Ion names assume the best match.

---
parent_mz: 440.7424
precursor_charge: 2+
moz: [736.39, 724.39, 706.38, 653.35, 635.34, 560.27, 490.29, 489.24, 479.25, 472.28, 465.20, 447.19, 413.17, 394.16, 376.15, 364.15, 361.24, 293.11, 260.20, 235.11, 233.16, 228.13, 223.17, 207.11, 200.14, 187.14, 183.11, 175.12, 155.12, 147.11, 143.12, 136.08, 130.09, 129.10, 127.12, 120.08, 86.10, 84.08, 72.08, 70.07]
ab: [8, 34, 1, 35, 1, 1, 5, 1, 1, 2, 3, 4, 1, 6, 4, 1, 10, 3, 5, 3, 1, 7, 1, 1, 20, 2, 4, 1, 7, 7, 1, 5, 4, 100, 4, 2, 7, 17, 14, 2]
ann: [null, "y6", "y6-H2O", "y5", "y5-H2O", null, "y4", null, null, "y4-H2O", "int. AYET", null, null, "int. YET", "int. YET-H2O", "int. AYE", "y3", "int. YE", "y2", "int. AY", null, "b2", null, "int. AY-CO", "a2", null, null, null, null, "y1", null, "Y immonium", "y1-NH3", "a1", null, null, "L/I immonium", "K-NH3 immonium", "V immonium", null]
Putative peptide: [Carbamidomethyl]-VAYETLK, probability 85%
Molecular formula: C40H65N9O13; Explained intensity: 87%; Source protein: YceI-like domain-containing protein (SAMN05444388_101123, A0A1M5FVS6); Organism: Flavobacterium johnsoniae; Order taken from the database: none

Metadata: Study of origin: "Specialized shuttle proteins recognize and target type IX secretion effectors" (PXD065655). Organism: Flavobacterium johnsoniae. Conditions of this sample: strain: CJ1827 (streptomycin-resistant derivative of ATCC 17061); material: cell lysate; medium: Casitone Yeast Extract (CYE); extract: anti-GFP co-immunoprecipitation after DSSO cross-linking. Digested with trypsin. The mass spectrometer used for acquisition was Q Exactive Plus. Fragments with a clear isotope pattern were recalculated as singly charged ions.